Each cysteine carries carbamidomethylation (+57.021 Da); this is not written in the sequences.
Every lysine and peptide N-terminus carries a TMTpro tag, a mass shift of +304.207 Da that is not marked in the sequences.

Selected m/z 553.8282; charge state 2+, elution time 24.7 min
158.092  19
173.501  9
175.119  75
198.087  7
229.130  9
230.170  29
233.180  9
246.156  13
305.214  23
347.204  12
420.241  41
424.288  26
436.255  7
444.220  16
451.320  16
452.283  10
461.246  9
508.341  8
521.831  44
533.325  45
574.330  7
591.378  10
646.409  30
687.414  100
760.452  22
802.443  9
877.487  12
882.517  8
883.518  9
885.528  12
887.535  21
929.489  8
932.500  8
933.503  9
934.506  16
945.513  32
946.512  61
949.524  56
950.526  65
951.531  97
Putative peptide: DIINTAR 0.99
Formula: C41[13C]7H84N12[15N]2O15
Cleavages seen: 6 of 6
Source protein: Selenocysteine lyase (Scly, Q68FT9)
Species: Rattus norvegicus
Labelled peaks:
158.09	y_1-NH3
175.12	y_1
229.13	y_2-NH3
246.16	y_2
305.21	cleaved tag
347.20	y_3
420.24	b_1
444.22	y_4-NH3
461.25	y_4
533.33	b_2
574.33	y_5
646.41	b_3
687.41	y_6
760.45	b_4

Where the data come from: The sample was obtained from Rattus norvegicus. The digesting enzyme was trypsin. The fragmentation method was HCD, and the measurements were made on Orbitrap Fusion.